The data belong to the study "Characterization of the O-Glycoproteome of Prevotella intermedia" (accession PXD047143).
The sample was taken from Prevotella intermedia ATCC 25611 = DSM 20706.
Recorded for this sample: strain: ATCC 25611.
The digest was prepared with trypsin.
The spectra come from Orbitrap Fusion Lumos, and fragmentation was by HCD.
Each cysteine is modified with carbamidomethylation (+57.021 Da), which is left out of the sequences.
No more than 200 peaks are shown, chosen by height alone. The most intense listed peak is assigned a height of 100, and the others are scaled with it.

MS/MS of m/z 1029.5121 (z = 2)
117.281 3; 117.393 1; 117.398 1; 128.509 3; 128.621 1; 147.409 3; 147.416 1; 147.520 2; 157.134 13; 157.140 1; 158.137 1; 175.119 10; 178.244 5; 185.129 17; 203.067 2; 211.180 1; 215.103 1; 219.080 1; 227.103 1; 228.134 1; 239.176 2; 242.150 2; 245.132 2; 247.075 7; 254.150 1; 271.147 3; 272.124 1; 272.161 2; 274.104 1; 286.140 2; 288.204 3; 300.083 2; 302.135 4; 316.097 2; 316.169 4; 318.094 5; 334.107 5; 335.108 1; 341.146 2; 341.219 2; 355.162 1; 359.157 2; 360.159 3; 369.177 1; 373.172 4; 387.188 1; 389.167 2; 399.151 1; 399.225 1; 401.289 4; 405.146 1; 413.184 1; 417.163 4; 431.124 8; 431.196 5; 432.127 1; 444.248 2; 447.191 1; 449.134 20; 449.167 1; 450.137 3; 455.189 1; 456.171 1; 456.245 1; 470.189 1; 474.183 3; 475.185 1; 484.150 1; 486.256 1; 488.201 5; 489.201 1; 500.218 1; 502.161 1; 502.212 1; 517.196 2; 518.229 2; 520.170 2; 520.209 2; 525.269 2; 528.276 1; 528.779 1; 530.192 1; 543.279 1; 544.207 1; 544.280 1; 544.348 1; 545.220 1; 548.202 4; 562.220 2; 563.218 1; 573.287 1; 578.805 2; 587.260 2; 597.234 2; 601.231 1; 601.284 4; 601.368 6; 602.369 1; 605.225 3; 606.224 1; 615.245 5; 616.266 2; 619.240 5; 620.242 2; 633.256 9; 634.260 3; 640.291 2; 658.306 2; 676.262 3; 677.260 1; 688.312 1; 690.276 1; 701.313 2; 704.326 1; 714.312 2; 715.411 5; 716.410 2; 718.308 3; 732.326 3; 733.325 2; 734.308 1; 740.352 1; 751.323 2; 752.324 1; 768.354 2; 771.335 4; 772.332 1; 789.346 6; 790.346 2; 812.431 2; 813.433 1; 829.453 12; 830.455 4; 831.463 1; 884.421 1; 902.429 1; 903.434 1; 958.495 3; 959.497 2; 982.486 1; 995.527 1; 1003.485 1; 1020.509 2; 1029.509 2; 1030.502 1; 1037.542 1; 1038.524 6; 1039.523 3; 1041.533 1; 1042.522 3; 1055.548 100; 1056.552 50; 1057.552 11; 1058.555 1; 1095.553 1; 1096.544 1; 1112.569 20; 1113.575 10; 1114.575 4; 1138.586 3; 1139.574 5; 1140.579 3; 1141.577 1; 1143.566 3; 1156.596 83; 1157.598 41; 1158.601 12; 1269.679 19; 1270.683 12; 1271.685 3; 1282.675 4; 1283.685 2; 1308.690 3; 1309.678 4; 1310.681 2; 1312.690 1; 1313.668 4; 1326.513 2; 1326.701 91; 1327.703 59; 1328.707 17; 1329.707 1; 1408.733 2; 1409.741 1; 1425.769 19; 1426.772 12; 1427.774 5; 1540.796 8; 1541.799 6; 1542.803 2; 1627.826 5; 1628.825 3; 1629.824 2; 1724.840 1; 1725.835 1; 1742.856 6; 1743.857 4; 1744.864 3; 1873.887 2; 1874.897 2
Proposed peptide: AIMDSDVGITPENNGE[+14.0157]LIR [90%]
Modified residues: methylation on E16 | Chemical formula: C86H144N24O32S | Calculated monoisotopic mass: 2057.0099 Da | Error: -0.1 ppm | Bonds covered: 17 of 18 | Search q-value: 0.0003 | Observed mass: 2057.010 Da | Stretches of unproven order: A1-I2
What each peak is: 175.119: y1; 288.204: y2; 401.289: y3; 544.348: y4; 601.368: y5; 715.411: y6; 829.453: y7; 958.495: y8; 1055.548: y9; 528.276: y9(2+); 1156.596: y10; 578.805: y10(2+); 1269.679: y11; 1326.701: y12; 1425.769: y13; 1540.796: y14; 1627.826: y15; 1742.856: y16; 1873.887: y17; 185.129: b2; 316.169: b3; 431.196: b4; 518.229: b5; 633.256: b6; 732.326: b7; 789.346: b8; 902.429: b9; 1003.485: b10; 812.431: y7-17; 1037.542: y9-18; 1038.524: y9-17; 1138.586: y10-18; 1139.574: y10-17; 1308.690: y12-18; 1309.678: y12-17; 1408.733: y13-17; 1724.840: y16-18; 1725.835: y16-17; 413.184: b4-18; 500.218: b5-18; 615.245: b6-18; 714.312: b7-18; 771.335: b8-18; 884.421: b9-18; 157.134: a2; 704.326: a7; 1020.509: precursor-18(2+); 1029.509: precursor(2+); 203.067: internal DS; 215.103: internal DV; 219.080: internal MD-28; 227.103: internal PE; 245.132: internal IM; 247.075: internal MD; 254.150: internal GIT-18; 272.124: internal DVG; 272.161: internal GIT; 300.083: internal DSD-18; 302.135: internal SDV; 316.097: internal MDS-18; 318.094: internal DSD; 334.107: internal MDS; 341.146: internal PEN; 359.157: internal SDVG; 360.159: internal IMD; 417.163: internal DSDV; 447.191: internal IMDS; 449.134: internal MDSD; 455.189: internal PENN; 158.137: a2+i; 335.108: internal MDS+i; 450.137: internal MDSD+i; 528.779: y9(2+)+i; 602.369: y5+i; 634.260: b6+i; 716.410: y6+i; 733.325: b7+i; 772.332: b8-18+i; 790.346: b8+i; 813.433: y7-17+i; 830.455: y7+i; 831.463: y7+2i; 959.497: y8+i; 1039.523: y9-17+i; 1056.552: y9+i; 1057.552: y9+2i; 1058.555: y9+3i; 1140.579: y10-17+i; 1141.577: y10-17+2i; 1157.598: y10+i; 1158.601: y10+2i; 1270.683: y11+i; 1271.685: y11+2i; 1310.681: y12-17+i; 1327.703: y12+i; 1328.707: y12+2i; 1329.707: y12+3i; 1409.741: y13-17+i; 1426.772: y13+i; 1427.774: y13+2i; 1541.799: y14+i; 1542.803: y14+2i; 1628.825: y15+i; 1629.824: y15+2i; 1743.857: y16+i; 1744.864: y16+2i; 1874.897: y17+i